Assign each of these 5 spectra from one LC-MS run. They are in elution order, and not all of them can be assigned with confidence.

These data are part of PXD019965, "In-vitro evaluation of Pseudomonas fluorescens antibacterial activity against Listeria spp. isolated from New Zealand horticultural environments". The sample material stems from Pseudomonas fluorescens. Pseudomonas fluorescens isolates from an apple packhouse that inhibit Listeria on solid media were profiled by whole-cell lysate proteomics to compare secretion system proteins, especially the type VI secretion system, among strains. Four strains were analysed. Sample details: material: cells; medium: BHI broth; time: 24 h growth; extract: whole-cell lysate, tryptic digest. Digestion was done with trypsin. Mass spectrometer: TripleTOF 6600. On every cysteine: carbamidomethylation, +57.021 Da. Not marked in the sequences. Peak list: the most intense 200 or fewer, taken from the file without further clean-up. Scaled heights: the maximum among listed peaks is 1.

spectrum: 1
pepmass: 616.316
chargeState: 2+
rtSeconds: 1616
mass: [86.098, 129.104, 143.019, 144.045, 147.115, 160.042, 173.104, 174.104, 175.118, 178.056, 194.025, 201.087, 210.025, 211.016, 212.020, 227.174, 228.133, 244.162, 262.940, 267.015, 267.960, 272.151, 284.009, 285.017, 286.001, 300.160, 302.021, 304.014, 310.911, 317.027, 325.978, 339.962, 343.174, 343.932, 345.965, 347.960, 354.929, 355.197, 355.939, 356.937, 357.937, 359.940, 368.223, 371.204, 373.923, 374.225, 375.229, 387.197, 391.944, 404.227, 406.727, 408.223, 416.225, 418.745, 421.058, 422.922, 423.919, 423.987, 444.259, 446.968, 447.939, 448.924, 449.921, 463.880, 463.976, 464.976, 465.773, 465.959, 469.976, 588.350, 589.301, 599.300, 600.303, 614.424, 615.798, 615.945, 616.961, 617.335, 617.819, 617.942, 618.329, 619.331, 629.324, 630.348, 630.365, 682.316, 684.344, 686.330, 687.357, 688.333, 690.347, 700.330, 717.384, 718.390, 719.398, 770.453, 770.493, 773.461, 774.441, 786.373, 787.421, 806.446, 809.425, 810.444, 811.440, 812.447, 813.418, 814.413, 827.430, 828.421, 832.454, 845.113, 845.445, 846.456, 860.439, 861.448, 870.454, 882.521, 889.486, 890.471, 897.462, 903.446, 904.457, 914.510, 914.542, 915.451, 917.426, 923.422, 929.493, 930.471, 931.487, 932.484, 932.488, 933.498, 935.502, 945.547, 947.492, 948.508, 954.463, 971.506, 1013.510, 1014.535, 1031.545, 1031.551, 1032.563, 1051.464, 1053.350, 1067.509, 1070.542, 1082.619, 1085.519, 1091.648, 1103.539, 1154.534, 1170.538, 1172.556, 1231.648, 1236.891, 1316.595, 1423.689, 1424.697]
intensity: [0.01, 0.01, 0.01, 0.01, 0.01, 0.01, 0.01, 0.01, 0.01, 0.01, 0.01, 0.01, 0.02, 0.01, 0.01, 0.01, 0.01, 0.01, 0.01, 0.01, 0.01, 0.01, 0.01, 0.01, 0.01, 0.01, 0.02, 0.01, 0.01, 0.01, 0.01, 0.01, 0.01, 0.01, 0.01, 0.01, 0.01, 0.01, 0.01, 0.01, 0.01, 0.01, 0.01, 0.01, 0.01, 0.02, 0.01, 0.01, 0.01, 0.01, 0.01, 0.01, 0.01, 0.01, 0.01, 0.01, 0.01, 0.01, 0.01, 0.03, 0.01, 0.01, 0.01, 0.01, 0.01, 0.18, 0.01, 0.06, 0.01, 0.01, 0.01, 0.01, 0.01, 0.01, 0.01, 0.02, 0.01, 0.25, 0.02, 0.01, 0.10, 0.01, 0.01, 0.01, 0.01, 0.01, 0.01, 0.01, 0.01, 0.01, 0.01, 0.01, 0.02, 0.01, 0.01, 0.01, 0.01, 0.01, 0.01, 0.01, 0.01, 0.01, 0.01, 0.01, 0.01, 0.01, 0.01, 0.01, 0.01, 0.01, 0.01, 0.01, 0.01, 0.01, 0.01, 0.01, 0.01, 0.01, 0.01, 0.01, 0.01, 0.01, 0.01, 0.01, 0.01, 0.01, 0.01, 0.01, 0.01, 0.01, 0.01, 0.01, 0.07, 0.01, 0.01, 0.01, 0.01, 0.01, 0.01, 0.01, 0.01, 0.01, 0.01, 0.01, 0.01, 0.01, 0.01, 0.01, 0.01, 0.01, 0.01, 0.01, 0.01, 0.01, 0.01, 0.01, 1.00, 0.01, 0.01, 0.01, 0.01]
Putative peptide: AEVSQEVARDK
Reliability: high
Matched intensity: 7% | Bonds covered: 6 of 10 | Residues the ladder does not order: A1-E2, V7-D10
Peak annotations: 147.115 y1, 201.087 b2, 300.160 b3, 588.350 y5, 717.384 y6, 718.390 y6 13C, 719.398 y6 13C2, 827.430 y7-H2O, 828.421 y7-NH3, 845.445 y7, 846.456 y7 13C, 915.451 y8-NH3, 932.488 y8, 933.498 y8 13C, 1014.535 y9-NH3, 1031.545 y9, 1067.509 b10-H2O, 1085.519 b10

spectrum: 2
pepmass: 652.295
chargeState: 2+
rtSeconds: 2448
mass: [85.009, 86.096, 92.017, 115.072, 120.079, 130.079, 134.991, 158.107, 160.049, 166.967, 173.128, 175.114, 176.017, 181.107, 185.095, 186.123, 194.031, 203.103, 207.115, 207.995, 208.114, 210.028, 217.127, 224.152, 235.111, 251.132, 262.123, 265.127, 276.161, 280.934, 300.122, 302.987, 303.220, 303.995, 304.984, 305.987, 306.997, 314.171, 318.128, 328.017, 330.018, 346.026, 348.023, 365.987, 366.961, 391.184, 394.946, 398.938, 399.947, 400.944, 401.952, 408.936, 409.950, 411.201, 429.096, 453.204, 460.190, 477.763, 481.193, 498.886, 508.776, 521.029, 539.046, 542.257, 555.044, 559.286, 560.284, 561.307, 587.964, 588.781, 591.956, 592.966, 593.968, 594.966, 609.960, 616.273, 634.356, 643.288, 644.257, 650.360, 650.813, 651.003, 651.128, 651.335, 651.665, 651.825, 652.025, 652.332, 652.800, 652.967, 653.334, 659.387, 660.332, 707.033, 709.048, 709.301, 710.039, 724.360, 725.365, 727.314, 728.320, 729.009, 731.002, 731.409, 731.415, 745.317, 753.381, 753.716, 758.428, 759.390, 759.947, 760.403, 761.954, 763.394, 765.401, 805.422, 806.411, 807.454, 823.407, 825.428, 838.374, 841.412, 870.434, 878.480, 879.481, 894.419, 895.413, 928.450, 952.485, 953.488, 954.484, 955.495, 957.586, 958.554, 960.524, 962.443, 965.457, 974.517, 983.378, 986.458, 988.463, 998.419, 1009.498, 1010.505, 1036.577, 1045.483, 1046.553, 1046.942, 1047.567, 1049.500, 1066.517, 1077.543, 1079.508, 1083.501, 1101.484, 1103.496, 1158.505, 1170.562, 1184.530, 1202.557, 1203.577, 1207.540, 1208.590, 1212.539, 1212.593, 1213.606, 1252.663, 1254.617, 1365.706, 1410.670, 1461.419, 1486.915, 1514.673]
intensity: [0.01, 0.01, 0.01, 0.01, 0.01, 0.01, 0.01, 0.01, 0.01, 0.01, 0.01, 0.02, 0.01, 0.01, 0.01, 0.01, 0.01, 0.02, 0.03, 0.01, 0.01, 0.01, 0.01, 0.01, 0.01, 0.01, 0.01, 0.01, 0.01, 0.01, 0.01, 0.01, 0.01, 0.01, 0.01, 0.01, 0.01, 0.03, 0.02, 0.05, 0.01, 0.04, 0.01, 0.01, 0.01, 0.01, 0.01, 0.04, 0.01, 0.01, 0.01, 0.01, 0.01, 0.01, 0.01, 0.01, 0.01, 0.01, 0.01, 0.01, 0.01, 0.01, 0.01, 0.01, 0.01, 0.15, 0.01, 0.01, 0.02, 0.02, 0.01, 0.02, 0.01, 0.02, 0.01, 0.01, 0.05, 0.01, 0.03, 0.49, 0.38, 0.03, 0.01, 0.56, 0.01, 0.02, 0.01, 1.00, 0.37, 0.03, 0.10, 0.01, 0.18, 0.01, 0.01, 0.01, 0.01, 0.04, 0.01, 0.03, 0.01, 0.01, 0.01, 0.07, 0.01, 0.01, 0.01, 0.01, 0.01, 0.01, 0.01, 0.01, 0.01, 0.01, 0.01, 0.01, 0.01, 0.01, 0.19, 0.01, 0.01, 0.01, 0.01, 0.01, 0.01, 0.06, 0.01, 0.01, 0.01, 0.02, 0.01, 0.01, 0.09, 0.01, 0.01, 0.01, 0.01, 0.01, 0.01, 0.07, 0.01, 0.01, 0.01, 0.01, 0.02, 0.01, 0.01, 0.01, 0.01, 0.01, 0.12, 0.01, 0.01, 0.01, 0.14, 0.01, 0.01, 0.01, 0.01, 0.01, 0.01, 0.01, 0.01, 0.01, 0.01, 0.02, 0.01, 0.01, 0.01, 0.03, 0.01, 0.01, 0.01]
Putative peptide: TTDYYTPSAER
Reliability: very high
Matched intensity: 12% | Bonds covered: 5 of 10 | Residues the ladder does not order: P7-R11
Peak annotations: 185.095 b2-H2O, 203.103 b2, 300.122 b3-H2O, 318.128 b3, 481.193 b4, 542.257 y5-NH3, 559.286 y5, 560.284 y5 13C, 643.288 prec-H2O^2, 644.257 b5, 660.332 y6, 986.458 y8, 1101.484 y9, 1184.530 y10-H2O
Likely interfering peptide: GAPNAPQCGFSAK [z=2] - 411.201 b5, 894.419 y8, 965.457 y9, 1158.505 b12

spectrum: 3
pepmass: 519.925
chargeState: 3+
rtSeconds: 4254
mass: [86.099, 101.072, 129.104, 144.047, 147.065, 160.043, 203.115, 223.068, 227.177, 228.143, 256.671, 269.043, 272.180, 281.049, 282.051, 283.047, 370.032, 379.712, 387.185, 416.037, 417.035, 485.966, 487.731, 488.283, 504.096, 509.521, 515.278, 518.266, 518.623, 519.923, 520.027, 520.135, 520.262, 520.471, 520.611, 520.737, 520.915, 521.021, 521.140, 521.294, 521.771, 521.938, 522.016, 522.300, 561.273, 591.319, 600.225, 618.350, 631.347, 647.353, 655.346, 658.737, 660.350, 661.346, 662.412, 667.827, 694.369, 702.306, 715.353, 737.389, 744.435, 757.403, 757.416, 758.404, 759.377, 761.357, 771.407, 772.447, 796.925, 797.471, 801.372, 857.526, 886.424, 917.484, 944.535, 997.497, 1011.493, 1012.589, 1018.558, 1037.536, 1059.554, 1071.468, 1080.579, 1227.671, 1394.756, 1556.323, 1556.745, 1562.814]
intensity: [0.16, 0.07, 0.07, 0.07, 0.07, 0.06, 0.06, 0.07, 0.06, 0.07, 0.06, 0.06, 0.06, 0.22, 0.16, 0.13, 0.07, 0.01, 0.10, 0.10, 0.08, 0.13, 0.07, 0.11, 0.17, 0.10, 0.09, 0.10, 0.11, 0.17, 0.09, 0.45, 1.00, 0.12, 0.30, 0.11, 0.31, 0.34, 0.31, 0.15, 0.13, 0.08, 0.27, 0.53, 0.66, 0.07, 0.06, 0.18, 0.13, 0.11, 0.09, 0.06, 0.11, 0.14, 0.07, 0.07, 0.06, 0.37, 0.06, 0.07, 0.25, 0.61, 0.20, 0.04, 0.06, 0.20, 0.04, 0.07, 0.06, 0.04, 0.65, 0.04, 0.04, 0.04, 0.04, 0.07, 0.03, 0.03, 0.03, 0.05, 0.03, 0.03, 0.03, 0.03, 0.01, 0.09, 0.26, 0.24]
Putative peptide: M[Oxidation]FHVGNVPVWAER
Reliability: high
Matched intensity: 15% | Bonds covered: 4 of 12 | Residues the ladder does not order: M1-N6, W10-R13
Peak annotations: 660.350 y5, 702.306 b6, 757.403 y6, 758.404 y6 13C, 801.372 b7, 997.497 b9

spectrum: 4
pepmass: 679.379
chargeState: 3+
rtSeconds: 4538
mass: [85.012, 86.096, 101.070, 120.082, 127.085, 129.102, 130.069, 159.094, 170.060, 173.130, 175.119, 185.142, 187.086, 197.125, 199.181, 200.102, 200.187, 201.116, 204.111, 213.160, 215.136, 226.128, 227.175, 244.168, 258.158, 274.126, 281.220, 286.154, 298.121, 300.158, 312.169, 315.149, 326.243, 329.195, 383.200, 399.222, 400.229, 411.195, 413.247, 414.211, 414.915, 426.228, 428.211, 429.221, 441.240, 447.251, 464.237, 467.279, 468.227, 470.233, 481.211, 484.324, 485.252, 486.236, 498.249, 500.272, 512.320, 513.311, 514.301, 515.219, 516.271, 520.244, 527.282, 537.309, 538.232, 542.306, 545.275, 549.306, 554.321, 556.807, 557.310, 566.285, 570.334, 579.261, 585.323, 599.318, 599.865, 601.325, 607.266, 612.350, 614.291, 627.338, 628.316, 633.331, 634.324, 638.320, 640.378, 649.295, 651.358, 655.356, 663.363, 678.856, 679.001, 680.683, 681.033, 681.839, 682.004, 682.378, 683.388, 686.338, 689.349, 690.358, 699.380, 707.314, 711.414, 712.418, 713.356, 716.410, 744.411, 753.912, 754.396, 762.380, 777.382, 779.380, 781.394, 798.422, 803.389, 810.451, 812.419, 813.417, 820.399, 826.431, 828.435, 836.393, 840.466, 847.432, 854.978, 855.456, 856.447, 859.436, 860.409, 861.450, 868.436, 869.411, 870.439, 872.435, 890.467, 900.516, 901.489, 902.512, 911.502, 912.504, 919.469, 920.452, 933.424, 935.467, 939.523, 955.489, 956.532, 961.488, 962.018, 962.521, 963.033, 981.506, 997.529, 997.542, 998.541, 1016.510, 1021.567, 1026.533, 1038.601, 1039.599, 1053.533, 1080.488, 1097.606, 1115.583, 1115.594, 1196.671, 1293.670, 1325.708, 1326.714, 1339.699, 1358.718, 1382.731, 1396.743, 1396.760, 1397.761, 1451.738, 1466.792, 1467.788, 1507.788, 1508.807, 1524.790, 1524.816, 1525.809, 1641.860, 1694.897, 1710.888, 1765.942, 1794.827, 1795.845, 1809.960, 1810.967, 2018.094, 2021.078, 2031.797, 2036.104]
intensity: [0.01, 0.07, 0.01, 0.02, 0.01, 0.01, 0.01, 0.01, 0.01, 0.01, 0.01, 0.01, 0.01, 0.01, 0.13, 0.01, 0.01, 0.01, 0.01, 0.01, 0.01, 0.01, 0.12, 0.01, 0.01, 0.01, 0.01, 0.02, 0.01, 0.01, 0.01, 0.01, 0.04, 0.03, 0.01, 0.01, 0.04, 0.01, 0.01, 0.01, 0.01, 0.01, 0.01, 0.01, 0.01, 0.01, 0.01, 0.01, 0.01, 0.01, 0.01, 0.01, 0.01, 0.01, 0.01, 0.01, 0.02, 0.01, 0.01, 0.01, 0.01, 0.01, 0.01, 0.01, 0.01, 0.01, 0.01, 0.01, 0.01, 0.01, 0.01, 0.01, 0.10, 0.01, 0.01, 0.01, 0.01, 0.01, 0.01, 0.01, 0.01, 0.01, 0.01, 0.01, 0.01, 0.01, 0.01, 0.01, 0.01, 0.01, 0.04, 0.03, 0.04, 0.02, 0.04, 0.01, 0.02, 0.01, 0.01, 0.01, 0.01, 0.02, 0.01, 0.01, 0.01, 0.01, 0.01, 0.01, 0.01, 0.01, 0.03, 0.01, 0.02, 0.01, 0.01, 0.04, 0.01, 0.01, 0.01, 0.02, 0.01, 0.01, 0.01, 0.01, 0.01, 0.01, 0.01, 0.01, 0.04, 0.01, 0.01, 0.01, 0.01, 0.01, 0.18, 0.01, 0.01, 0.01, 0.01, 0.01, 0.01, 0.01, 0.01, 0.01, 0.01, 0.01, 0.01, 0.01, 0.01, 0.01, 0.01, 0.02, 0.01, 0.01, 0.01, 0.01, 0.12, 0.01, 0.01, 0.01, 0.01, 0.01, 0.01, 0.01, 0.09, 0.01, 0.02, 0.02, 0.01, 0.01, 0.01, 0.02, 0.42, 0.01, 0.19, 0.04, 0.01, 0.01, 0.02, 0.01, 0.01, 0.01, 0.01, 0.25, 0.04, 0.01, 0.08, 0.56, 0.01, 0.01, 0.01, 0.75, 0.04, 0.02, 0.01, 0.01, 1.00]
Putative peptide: LIVWQAEVVKGNEGLAPGR
Reliability: very high
Matched intensity: 53% | Bonds covered: 17 of 18 | Protein's organism: Pseudomonas fluorescens | Residues the ladder does not order: P17-G18
Peak annotations: 86.096 Imm-L/I, 101.070 Imm-Q, 159.094 Imm-W, 175.119 y1, 199.181 a2, 200.102 QA internal, 200.187 a2 13C, 213.160 IV internal, 227.175 b2, 258.158 VW-CO internal, 286.154 VW internal, 312.169 y3-NH3, 326.243 b3, 329.195 y3, 383.200 y4-NH3, 399.222 AEVV internal, 400.229 y4, 414.211 VWQ internal, 428.211 QAEV internal, 484.324 a4, 485.252 VWQA internal, 512.320 b4, 513.311 y5, 549.306 y11^2, 570.334 y6, 612.350 b11^2, 640.378 b5, 663.363 y13^2, 690.358 y14-NH3^2, 699.380 y7, 711.414 b6, 712.418 b6 13C, 753.912 b14-NH3^2, 754.396 y15-NH3^2, 810.451 b15-NH3^2, 813.417 y8, 840.466 b7, 847.432 y16-NH3^2, 870.439 y9, 939.523 b8, 962.018 y18^2, 981.506 y10-NH3, 998.541 y10, 1021.567 b9-NH3, 1038.601 b9, 1039.599 b9 13C, 1097.606 y11, 1196.671 y12, 1325.708 y13, 1326.714 y13 13C, 1396.760 y14, 1397.761 y14 13C, 1466.792 b13, 1467.788 b13 13C, 1507.788 y15-NH3, 1524.816 y15, 1525.809 y15 13C, 1710.888 y16, 1809.960 y17, 1810.967 y17 13C

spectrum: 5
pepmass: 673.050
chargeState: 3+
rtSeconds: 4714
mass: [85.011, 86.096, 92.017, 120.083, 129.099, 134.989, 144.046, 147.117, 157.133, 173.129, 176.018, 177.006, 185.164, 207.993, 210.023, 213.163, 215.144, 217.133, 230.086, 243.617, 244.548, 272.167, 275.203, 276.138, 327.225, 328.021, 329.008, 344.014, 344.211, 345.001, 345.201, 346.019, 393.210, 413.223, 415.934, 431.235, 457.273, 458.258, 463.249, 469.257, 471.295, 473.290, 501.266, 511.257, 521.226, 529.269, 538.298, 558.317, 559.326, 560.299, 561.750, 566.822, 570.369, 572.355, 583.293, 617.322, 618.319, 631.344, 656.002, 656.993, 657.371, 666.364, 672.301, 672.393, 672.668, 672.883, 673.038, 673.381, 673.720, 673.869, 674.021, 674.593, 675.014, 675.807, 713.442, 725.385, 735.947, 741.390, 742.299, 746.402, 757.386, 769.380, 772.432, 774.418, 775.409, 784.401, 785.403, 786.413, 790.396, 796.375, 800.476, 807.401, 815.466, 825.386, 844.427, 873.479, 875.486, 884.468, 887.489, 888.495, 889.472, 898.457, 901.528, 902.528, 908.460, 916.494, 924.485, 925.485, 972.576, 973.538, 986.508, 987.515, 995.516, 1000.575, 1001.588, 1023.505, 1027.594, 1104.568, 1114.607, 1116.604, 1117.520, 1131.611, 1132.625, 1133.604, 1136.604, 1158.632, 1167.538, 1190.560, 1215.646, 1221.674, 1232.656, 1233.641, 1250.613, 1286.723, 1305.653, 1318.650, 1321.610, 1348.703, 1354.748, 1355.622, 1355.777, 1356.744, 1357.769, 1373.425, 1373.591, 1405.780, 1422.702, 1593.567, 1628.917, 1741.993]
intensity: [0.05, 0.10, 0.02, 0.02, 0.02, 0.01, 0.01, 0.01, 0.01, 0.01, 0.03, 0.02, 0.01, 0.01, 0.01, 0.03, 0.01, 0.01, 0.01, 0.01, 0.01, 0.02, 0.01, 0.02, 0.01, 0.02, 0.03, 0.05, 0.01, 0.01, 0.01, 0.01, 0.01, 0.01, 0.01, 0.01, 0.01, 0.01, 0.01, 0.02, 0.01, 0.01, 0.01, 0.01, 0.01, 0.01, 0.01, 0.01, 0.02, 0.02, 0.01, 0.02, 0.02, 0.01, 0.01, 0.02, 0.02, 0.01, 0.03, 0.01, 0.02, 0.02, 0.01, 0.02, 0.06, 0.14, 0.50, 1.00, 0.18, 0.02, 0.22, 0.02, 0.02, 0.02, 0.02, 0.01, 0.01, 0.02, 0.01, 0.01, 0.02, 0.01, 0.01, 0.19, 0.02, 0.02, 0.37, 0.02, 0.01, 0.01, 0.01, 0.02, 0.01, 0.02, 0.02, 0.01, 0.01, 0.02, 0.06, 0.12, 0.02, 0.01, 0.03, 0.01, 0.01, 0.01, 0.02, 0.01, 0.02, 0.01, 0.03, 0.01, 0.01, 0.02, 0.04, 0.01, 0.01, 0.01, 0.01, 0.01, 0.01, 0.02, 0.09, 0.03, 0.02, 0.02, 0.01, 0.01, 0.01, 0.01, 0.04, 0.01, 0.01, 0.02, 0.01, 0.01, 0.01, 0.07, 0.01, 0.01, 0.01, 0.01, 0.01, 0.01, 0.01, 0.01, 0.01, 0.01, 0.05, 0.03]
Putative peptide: AGFLSALAKGEATSPLIDKK
Reliability: very low
Next best: AGFLSALAKGEATSPLLDKK (very low); AGFLSAIAKGEATSPLIDKK (very low)
Peak annotations, taking the likeliest candidate: 86.096 Imm-L/I, 120.083 Imm-F, 275.203 y2, 276.138 b3, 529.269 b6-H2O, 713.442 y6, 800.476 y7, 901.528 y8, 902.528 y8 13C, 972.576 y9, 973.538 y19^2, 1116.604 b12, 1158.632 y11, 1286.723 y12, 1357.769 y13, 1628.917 y16, 1741.993 y17
Likely interfering peptide: SLKAIEDTQFVPAWGQAR [z=3] - 431.235 y4, 785.403 y7, 884.468 y8, 986.508 b9